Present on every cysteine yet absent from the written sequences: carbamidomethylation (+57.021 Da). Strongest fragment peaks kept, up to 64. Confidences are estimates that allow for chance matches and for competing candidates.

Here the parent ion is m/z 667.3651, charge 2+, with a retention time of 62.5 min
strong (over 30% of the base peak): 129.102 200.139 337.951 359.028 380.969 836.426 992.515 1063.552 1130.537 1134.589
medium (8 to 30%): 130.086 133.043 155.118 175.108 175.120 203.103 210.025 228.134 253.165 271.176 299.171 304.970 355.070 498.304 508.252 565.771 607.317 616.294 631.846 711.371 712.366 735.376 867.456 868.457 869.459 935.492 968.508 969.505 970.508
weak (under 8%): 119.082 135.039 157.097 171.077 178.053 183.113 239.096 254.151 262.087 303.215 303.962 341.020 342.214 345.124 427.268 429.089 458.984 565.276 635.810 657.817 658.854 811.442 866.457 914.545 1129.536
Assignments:
175.120,y1
508.252,y4
607.317,y5
735.376,y6
836.426,y7
935.492,y8
992.515,y9
1063.552,y10
1134.589,y11
631.846,y12^2+
200.139,b2
271.176,b3
342.214,b4
498.304,b6
183.113,b2-NH3
253.165,b3-H2O
254.151,b3-NH3
658.854,p-NH3^2+
228.134,internal AGV
299.171,internal QVA
Rank 1: AKAAGVTQVAFDR
Chance of being right: 99%
PTMs: none
Chemical formula: C58H96N18O18
Share of listed intensity explained: 40%
Stretches of unproven order: A10-D12

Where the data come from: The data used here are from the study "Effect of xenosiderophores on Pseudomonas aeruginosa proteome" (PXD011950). The sample under study is from Pseudomonas aeruginosa PAO1. Recorded for this sample: strain: PAO1; material: cell lysate; medium: iron-starvation medium. Digestion was done with trypsin. The measurements were made on Q Exactive.